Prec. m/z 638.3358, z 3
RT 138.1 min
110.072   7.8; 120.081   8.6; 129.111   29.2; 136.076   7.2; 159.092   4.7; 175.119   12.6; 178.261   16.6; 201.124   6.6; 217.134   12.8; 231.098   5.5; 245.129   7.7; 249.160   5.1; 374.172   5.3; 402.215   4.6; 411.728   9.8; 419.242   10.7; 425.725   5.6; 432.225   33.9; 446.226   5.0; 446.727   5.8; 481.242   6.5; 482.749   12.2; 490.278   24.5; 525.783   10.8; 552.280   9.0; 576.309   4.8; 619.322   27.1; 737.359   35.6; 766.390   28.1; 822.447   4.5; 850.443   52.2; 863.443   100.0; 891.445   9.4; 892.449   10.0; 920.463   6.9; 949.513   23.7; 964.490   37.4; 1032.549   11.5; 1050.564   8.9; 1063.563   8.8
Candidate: TELHAGQLVTPFEAPFR
Estimated confidence: 0.99
Molecular formula: C88H133N23O25
Theoretical neutral mass: 1911.9843 Da
Explained intensity: 82%
Bonds covered: 12 of 16
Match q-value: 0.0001
Protein: Acetylpolyamine aminohydrolase protein (aphA, Q2KDL0)
Protein positions: 16-32
Order taken from the database: T1-E2, L3-H4, G6-Q7, P15-F16
Annotation:
110.072 imm(H)
120.081 imm(F)
175.119 y(1)
201.124 internal VT
217.134 internal PF-CO
231.098 b(2)
245.129 internal PF
374.172 internal PFE
402.215 y(3)-NH3
419.242 y(3)
425.725 b(8)^2
432.225 y(7)^2
481.242 b(4)
482.749 y(8)^2
490.278 y(4)
525.783 b(10)^2
552.280 b(5)
619.322 y(5)
737.359 b(7)
766.390 y(6)
822.447 a(8)
850.443 b(8)
863.443 y(7)
949.513 b(9)
964.490 y(8)
1032.549 b(10)-H2O
1050.564 b(10)
1063.563 y(9)

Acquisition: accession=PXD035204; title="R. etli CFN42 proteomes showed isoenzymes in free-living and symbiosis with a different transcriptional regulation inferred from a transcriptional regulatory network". Species sampled: Rhizobium etli CFN 42. Sample conditions: strain: CFN42; material: free-living cells; setting: free-living culture; time: 6 h growth; medium: minimal medium with ammonium chloride and succinate. The proteins were cleaved with trypsin. Fragment spectra were generated by HCD and measured on LTQ.